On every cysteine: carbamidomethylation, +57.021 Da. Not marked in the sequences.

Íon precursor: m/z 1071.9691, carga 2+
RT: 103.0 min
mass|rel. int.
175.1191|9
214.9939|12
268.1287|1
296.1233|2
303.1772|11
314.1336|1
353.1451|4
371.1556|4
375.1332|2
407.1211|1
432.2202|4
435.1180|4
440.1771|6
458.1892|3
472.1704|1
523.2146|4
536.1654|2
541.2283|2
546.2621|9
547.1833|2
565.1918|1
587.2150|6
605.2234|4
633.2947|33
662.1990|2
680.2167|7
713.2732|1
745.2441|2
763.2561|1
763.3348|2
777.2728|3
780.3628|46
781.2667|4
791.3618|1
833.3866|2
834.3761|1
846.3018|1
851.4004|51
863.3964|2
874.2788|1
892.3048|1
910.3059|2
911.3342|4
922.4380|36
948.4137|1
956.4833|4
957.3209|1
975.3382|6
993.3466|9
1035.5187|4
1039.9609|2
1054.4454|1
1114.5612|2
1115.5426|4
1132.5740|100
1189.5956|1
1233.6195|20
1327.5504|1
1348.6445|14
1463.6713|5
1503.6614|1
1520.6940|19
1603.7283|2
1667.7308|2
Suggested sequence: ETTGSM[Oxidation]GDDTPIAAFSNEQR 50%; alternatively ETTGSM[Oxidation]GDDTPLAAFSNEQR 50%
I/L variants: identical fragment masses.
Fragment annotation (first sequence): y1 175.12, y2 303.18, b3-H2O 314.13, b4-H2O 371.16, int. SM[Oxidation]GD 407.12, y3 432.22, int. M[Oxidation]GDD 435.12, b5-H2O 458.19, y4 546.26, b6-H2O 605.22, y5 633.29, y6-NH3 763.33, b8-H2O 777.27, y6 780.36, y7-H2O 833.39, y15(2+) 834.38, y7 851.40, b9-H2O 892.30, b9 910.31, y8 922.44, y18-NH3(2+) 948.41, b10-H2O 993.35, y9 1035.52, precursor-CH4SO(2+) 1039.96, y10-H2O 1114.56, y10-NH3 1115.54, y10 1132.57, y11 1233.62, y12 1348.64, y13 1463.67, y14-NH3 1503.66, y14 1520.69, y15-CH4SO 1603.73, y15 1667.73

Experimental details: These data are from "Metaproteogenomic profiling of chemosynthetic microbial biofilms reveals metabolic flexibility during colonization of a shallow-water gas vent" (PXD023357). Conditions of this sample: organism: microbial mat metagenome (Epsilon- and Gammaproteobacteria); material: filamentous microbial biofilm; setting: shallow-water marine gas vent, about 3 m depth; extract: total protein, Laemmli buffer and urea, in-gel trypsin digest; method: label-free nanoLC-MS/MS, C18, Q Exactive HF, data-dependent acquisition. Proteolysis: trypsin.